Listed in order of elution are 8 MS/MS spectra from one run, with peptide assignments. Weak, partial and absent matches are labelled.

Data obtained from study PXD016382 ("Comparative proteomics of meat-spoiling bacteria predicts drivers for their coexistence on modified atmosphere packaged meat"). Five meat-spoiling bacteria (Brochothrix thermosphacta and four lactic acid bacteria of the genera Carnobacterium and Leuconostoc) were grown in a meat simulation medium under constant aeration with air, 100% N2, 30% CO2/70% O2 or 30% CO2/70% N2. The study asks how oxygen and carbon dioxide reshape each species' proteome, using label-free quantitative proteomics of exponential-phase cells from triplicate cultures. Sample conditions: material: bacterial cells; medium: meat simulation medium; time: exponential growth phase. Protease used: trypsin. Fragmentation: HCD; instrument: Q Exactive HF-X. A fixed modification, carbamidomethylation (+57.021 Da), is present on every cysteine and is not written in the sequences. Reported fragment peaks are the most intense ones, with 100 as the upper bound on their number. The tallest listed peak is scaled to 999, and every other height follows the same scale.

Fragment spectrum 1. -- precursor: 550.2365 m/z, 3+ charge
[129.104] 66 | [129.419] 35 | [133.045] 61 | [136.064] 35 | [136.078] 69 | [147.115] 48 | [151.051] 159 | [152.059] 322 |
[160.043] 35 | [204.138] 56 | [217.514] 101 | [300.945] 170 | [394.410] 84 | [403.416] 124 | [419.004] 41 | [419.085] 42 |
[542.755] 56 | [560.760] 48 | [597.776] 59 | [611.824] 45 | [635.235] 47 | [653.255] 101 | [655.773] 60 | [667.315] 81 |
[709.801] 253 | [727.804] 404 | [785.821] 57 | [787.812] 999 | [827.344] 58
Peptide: no peptide assigned

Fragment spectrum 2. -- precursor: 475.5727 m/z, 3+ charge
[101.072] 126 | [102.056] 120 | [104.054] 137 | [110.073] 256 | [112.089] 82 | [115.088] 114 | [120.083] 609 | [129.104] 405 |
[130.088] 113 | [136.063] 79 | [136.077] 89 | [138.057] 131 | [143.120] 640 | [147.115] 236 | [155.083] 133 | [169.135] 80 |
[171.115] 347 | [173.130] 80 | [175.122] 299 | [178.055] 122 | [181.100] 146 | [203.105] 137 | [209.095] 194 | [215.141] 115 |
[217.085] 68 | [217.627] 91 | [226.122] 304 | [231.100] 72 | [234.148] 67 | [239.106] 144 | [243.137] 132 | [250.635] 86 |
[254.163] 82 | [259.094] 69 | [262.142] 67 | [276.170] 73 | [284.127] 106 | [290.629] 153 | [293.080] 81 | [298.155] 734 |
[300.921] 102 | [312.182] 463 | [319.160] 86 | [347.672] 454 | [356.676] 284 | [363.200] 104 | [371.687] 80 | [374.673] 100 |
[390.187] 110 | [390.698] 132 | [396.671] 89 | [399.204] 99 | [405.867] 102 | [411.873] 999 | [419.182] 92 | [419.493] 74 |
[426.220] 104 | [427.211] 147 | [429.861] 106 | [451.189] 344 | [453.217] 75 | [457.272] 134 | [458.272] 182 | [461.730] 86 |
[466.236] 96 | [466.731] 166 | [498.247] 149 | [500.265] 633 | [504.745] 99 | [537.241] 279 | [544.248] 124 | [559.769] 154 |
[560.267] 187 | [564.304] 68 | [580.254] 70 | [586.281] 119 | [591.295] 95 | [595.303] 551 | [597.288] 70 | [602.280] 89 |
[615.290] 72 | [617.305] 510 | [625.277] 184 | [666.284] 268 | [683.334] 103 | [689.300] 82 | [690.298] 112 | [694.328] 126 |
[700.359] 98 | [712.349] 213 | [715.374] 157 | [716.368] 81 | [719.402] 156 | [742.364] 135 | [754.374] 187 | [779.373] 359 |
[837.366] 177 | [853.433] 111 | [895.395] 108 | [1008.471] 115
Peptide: unassigned

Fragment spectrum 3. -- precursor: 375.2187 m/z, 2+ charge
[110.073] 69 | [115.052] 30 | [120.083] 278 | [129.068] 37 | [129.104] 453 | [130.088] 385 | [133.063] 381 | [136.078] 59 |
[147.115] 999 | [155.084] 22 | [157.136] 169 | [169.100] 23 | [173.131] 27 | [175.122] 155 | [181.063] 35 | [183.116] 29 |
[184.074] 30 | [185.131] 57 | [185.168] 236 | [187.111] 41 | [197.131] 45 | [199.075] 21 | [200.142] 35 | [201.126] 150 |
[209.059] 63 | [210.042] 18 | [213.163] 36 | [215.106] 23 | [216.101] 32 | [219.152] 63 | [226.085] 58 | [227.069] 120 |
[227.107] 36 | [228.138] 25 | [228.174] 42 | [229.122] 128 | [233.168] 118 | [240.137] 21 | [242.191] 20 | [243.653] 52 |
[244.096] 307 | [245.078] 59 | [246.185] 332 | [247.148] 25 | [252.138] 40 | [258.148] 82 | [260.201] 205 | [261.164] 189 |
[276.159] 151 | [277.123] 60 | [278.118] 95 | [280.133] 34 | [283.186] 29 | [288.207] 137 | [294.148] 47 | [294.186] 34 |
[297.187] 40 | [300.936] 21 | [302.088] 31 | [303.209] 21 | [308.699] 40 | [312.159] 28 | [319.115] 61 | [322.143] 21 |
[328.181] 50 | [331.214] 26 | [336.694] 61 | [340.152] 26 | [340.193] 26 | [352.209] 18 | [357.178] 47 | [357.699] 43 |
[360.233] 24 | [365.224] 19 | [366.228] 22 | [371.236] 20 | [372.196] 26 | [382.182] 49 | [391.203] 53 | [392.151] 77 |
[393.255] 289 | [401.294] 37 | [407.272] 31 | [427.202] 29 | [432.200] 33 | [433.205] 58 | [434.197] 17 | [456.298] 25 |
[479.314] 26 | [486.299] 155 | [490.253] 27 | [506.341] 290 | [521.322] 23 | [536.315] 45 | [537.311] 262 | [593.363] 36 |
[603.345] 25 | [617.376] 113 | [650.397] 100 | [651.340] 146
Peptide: none found

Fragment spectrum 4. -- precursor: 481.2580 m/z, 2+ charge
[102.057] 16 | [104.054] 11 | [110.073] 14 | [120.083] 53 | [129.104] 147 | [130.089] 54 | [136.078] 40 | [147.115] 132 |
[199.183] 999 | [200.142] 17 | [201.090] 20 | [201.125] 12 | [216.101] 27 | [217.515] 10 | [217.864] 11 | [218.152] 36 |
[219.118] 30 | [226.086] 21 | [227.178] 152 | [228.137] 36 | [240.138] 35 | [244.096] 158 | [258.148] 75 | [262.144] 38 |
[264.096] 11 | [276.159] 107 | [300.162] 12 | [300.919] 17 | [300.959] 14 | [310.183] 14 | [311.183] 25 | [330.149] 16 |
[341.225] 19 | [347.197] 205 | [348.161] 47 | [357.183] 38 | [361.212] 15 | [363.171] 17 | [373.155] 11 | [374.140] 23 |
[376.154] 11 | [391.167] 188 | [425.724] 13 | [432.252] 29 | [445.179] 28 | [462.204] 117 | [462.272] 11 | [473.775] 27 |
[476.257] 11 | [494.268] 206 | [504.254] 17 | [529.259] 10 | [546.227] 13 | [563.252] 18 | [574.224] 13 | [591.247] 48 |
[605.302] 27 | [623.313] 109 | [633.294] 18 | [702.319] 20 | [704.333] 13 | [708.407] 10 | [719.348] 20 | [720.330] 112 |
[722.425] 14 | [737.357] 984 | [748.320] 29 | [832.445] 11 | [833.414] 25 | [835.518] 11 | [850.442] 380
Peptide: KISDNQEK [0.85]
Modified residues: none; Chemical formula: C39H68N12O16; Share of listed intensity explained: 13%; Bond coverage: 5 of 7
Ions assigned:
y1: 147.115
y2: 276.159
y5: 633.294
y6: 720.330
y7: 833.414
y1-H2O: 129.104
y1-NH3: 130.089
y2-H2O: 258.148
y6-H2O: 702.319
immonium E: 102.057

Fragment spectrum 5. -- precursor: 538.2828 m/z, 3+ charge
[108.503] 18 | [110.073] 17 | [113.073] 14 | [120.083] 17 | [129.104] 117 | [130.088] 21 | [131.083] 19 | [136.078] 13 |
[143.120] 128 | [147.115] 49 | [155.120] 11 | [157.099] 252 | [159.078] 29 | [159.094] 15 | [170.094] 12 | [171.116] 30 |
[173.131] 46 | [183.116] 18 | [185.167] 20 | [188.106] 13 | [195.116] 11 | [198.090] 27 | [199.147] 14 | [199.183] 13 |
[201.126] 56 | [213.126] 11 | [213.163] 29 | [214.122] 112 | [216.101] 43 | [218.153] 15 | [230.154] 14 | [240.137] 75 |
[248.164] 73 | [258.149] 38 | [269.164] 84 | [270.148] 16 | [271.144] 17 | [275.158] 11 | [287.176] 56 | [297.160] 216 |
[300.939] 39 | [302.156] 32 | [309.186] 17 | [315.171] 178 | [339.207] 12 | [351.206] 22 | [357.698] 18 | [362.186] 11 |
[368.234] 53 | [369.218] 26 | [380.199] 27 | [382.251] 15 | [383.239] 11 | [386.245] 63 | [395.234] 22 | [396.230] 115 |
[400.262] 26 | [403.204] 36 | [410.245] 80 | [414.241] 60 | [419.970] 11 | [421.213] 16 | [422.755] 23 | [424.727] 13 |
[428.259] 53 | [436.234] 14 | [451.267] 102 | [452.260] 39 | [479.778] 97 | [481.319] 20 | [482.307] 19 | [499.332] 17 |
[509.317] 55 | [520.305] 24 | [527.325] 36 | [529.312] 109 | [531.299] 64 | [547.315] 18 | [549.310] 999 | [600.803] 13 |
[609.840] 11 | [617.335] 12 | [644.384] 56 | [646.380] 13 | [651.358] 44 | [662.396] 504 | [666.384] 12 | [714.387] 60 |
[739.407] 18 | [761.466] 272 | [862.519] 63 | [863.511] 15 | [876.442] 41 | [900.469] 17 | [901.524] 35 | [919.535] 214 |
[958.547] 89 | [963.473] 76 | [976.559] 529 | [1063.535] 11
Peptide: no reliable match

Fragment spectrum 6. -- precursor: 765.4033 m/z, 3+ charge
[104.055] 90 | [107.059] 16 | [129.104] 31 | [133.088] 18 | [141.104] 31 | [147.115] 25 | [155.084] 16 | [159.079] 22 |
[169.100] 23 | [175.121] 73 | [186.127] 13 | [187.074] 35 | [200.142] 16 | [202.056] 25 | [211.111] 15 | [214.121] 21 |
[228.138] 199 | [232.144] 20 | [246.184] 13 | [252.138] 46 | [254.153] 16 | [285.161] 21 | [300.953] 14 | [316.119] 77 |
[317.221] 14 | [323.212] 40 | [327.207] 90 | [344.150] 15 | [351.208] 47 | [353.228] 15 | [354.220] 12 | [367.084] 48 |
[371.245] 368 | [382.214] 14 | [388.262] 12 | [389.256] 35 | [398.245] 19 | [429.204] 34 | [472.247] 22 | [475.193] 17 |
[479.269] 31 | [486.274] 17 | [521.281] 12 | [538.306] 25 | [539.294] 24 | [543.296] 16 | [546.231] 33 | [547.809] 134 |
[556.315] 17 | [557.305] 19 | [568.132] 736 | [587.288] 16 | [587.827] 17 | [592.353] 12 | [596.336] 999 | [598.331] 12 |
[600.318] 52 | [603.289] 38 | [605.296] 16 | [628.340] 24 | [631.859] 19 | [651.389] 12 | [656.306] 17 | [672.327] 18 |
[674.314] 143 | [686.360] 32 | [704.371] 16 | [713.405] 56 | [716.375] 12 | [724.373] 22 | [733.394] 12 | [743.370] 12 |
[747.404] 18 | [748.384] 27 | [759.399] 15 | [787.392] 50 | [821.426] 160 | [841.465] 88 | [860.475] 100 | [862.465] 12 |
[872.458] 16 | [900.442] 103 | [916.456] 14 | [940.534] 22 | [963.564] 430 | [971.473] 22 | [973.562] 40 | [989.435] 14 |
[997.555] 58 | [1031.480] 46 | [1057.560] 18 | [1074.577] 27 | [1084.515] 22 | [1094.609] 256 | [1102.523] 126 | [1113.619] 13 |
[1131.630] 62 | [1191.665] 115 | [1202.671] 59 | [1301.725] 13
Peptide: none found

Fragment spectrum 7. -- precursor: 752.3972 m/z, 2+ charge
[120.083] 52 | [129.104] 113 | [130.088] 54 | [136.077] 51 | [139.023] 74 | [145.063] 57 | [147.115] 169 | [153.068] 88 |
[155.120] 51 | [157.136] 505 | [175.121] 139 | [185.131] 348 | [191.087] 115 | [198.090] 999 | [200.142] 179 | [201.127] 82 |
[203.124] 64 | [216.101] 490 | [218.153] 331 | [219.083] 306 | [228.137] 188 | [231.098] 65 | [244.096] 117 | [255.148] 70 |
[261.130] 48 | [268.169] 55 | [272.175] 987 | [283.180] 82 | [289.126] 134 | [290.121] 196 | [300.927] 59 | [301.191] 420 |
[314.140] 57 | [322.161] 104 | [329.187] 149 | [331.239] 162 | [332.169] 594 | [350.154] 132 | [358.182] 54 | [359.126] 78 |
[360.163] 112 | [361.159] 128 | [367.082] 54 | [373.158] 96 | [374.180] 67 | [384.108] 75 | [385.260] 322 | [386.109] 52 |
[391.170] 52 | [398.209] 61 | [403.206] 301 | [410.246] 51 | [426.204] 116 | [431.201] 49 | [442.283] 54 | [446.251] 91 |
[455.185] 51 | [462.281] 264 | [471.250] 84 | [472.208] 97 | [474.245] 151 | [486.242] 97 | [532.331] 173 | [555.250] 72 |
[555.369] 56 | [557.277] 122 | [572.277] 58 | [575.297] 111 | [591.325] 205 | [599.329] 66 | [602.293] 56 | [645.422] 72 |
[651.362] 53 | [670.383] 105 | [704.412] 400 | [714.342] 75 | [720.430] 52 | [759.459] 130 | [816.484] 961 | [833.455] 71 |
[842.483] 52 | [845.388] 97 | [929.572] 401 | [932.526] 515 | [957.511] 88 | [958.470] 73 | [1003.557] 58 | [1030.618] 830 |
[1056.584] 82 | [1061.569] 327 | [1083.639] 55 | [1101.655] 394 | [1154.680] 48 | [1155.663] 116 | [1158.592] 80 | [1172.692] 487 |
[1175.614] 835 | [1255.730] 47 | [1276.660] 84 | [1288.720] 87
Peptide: GSAINEDILEMIAK [0.90]
Modified residues: none; Chemical formula: C64H110N16O23S; Share of listed intensity explained: 36%; Bond coverage: 11 of 13
Ions assigned:
y1: 147.115
y2: 218.153
y3: 331.239
y4: 462.281
y5: 591.325
y6: 704.412
y8: 932.526
y9: 1061.569
y10: 1175.614
b2: 145.063
b3: 216.101
b4: 329.187
b6: 572.277
y1-H2O: 129.104
y1-NH3: 130.088
y2-H2O: 200.142
y2-NH3: 201.127
y10-NH3: 1158.592
b3-H2O: 198.090
b5-NH3: 426.204
b6-NH3: 555.250
a4: 301.191
int. NED: 359.126
int. LEM: 374.180
int. EDIL: 471.250
int. INED: 472.208
Probably mixed in: AIM(ox)AATLGNLFIPR, charge 2, m/z 752.43; its peaks: y1 175.121, b2 185.131, y2 272.175, b3 332.169, y3 385.260, b4 403.206, b5 474.245, y4 532.331, b6 575.297, y6 759.459, y7 816.484, y8 929.572, y9 1030.618, y10 1101.655, y11 1172.692

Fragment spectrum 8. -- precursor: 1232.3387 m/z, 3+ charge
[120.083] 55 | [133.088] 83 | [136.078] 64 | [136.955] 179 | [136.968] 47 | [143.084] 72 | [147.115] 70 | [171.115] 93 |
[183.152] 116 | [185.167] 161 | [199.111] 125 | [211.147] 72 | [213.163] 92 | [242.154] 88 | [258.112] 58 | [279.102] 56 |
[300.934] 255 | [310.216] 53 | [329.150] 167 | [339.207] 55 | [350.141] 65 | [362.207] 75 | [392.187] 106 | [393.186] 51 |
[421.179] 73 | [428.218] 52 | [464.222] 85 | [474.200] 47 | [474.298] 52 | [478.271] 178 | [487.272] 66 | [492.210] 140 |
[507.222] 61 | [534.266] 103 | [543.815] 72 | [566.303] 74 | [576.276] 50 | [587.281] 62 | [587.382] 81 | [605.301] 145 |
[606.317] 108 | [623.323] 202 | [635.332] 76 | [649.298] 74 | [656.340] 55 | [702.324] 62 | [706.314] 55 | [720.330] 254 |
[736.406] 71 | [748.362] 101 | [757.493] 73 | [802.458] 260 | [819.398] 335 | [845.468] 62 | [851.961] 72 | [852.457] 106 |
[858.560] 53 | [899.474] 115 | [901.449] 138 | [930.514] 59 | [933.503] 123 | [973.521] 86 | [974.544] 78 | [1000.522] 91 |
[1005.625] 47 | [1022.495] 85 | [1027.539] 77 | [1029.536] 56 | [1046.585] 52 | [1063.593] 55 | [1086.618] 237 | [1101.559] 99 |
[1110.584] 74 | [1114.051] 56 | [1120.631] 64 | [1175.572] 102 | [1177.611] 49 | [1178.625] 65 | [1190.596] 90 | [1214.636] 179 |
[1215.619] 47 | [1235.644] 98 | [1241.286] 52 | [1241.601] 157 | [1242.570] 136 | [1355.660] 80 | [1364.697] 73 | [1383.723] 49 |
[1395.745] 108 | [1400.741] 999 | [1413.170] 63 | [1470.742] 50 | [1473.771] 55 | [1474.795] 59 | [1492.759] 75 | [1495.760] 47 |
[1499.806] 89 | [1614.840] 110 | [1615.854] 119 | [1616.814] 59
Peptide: not identified